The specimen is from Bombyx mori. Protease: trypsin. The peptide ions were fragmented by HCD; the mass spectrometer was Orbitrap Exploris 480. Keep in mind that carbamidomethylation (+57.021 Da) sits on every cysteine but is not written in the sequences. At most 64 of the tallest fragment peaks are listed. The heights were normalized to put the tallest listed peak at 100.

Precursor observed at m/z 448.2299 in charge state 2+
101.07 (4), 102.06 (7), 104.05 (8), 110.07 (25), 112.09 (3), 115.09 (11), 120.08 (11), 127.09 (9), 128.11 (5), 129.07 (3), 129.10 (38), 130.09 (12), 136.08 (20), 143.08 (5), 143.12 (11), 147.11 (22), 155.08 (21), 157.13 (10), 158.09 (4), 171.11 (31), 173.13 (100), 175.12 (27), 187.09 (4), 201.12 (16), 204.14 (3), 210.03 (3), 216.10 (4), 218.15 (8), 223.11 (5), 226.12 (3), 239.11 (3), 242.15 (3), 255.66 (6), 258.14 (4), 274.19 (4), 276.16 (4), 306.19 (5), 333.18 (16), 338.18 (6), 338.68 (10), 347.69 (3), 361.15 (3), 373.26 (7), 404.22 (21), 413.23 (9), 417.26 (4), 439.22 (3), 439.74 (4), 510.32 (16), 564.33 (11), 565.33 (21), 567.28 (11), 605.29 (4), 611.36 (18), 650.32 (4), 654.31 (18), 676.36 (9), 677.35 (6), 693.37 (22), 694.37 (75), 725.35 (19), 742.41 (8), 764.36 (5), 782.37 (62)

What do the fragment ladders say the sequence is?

The precursor ion (m/z 448.2299, charge 2+) has a neutral mass of 894.445 Da.

y series, reading in from the C-terminus, initial value water plus a proton (19.018):
y1 147.11: +128.09 = K
y2 276.16: +129.05 = E
y3 333.18: +57.02 = G
y4 404.22: +71.04 = A
y5 567.28: +163.06 = Y
y6 654.31: +87.03 = S
y7 725.35: +71.04 = A
y8 782.37: +57.02 = G
Remainder from the last y ion to MH+: 113.08 = L/I

b series, reading in from the N-terminus, initial value a proton (1.007):
b2 171.11: +170.10 = a gap that fits A + V, or G + L/I (order open)
b3 242.15: +71.04 = A

Answer: the peptide is LGASYAGEK, with calculated mass 894.445 Da. Telling L from I takes more than these masses.

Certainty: firm
Fragment ions: 147.11 y1, 276.16 y2, 333.18 y3, 404.22 y4, 567.28 y5, 654.31 y6, 725.35 y7, 782.37 y8, 171.11 b2, 242.15 b3, 129.10 y1-H2O, 130.09 y1-NH3, 258.14 y2-H2O, 764.36 y8-H2O, 143.12 a2, 216.10 int GAS, 102.06 imm E, 136.08 imm Y